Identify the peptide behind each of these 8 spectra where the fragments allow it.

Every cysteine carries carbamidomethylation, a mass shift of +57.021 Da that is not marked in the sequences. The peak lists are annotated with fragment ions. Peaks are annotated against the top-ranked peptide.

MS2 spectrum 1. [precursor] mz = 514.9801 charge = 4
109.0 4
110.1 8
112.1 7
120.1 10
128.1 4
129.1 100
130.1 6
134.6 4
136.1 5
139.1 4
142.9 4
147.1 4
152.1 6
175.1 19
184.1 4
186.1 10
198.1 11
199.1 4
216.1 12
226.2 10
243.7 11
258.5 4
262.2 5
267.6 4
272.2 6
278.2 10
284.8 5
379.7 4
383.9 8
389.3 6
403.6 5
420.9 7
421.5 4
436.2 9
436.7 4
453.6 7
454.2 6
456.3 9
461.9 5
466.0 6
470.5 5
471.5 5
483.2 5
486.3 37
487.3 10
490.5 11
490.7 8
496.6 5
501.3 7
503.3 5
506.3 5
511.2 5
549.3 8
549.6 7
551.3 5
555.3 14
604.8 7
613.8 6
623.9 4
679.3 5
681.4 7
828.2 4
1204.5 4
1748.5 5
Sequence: no peptide assigned

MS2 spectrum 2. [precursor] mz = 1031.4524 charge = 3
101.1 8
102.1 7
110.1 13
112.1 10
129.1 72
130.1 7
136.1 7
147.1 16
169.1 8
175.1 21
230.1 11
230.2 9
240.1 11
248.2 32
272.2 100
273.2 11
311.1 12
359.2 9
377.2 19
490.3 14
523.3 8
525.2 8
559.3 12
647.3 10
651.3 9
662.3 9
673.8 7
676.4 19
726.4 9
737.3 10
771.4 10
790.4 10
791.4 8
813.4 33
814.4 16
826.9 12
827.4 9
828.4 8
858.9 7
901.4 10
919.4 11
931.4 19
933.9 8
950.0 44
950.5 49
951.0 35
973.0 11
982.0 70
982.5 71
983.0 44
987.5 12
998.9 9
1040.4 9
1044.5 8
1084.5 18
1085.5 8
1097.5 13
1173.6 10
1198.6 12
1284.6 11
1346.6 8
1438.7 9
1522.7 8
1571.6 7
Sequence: unknown

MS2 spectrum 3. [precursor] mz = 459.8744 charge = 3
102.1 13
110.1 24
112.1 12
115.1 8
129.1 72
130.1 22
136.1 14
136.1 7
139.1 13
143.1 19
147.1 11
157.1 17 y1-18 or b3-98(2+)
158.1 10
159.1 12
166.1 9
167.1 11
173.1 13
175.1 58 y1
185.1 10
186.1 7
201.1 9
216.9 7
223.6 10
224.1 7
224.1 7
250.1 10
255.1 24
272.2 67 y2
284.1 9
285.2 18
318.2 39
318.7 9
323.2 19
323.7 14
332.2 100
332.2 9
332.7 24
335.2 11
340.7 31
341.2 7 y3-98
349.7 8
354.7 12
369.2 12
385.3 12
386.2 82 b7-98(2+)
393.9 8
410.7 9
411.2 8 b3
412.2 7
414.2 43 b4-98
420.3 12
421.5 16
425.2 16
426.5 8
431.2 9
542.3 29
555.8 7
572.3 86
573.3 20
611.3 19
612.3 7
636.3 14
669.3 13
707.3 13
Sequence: S(ph)RSTLSRAS(ph)PR, 35%; or S(ph)RSTLS(ph)RASPR, 15%; or SRSTLS(ph)RAS(ph)PR, 10%; or S(ph)RS(ph)TLSRASPR, 10%
Too few site-determining ions to place the modification firmly.

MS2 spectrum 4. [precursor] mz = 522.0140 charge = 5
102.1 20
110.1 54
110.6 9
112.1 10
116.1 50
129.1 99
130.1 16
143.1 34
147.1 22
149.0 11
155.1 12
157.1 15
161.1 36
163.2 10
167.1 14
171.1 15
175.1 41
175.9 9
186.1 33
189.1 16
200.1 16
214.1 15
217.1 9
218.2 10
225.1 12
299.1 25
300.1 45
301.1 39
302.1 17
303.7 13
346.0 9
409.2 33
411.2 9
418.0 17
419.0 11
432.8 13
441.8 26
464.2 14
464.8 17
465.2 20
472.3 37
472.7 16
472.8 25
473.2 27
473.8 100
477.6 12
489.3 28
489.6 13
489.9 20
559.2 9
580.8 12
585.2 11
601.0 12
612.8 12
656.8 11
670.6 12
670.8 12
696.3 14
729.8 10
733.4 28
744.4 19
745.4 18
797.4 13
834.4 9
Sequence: unknown

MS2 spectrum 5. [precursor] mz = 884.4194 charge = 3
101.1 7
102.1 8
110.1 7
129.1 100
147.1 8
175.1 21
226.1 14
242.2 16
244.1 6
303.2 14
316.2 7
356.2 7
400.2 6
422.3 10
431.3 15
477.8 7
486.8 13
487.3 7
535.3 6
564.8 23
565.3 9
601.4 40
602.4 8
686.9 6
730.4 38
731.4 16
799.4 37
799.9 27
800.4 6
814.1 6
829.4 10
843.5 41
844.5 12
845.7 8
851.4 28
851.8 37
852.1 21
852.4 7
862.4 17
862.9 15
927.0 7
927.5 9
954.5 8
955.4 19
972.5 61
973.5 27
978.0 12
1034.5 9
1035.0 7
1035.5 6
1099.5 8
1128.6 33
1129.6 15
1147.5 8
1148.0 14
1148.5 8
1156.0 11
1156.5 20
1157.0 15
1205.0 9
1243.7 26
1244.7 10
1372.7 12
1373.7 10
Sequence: none found

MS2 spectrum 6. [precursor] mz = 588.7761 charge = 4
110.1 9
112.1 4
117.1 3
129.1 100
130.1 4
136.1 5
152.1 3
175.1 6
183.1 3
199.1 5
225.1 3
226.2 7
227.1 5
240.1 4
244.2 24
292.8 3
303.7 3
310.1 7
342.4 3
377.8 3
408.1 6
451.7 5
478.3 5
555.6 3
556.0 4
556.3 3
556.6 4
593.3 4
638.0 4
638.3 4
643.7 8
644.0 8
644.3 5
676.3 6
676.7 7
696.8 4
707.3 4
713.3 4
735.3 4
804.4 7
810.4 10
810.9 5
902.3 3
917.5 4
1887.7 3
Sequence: unidentified

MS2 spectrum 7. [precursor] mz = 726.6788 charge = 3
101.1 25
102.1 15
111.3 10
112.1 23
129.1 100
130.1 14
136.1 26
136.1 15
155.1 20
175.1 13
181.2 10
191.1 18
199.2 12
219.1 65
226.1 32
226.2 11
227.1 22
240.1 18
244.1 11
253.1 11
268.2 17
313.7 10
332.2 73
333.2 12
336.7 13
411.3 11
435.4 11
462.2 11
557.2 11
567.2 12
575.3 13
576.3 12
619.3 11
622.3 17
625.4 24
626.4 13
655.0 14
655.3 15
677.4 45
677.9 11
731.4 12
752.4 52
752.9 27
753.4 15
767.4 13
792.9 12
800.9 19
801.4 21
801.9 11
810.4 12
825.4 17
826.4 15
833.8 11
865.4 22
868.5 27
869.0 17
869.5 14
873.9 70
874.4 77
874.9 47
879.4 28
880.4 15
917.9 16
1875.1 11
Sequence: no reliable match

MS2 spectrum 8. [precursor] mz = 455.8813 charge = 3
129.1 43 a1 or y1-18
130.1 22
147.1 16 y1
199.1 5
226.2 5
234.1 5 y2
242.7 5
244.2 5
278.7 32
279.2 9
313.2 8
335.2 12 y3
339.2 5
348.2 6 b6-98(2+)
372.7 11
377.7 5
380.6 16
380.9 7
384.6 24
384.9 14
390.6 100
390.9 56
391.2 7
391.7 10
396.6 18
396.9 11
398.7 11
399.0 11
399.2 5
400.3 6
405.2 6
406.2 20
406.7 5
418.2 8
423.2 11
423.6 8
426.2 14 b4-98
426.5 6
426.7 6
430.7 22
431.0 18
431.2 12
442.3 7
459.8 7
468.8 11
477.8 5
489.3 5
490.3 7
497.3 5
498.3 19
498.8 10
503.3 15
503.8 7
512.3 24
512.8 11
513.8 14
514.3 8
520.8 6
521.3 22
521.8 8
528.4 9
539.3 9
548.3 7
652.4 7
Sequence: RLSS(ph)LRAS(ph)TSK, 50%; or RLS(ph)SLRAS(ph)TSK, 30%
Too few site-determining ions to place the modification firmly.

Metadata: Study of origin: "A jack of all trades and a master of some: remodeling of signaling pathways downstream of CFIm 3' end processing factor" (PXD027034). The material is from Homo sapiens. The experiment used Q Exactive HF as its mass spectrometer. Fragment masses are of low resolution, good to about 0.5 m/z.